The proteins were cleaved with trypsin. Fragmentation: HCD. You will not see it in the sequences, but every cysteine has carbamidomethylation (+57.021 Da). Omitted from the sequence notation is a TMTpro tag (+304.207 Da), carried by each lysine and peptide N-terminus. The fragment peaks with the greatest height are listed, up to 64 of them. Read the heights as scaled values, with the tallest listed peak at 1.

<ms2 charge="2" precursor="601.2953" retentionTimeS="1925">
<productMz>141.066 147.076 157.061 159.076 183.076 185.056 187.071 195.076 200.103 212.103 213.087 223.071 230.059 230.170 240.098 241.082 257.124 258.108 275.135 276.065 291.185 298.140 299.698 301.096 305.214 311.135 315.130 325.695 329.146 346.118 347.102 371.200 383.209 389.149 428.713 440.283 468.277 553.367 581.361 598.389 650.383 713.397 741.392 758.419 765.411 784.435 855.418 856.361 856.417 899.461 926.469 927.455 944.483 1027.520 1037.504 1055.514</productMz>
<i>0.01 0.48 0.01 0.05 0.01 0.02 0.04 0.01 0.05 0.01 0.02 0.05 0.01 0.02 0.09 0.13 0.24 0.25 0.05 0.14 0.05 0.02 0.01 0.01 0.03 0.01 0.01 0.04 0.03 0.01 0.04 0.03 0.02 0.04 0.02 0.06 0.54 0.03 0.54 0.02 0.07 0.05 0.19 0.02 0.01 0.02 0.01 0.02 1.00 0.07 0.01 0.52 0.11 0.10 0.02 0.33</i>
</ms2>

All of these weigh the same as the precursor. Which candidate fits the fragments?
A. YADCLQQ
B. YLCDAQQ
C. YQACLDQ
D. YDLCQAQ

Chosen: B (YLCDAQQ). b and y ions matched in the spectrum: 5 for A, 8 for B, 3 for C and 4 for D.

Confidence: 99%
Annotation: y1 (147.076); int. DA-28 (159.076); int. DA (187.071); int. AQ (200.103); y2-18 (257.124); y2-17 (258.108); y2 (275.135); int. CD (276.065); intact tag (305.214); int. DAQ (315.130); y3-17 (329.146); int. CDA (347.102); int. LCD (389.149); a1 (440.283); b1 (468.277); a2 (553.367); b2 (581.361); a3 (713.397); b3 (741.392); b4 (856.417); a5 (899.461); b5 (927.455); a6 (1027.520); b6-18 (1037.504); b6 (1055.514)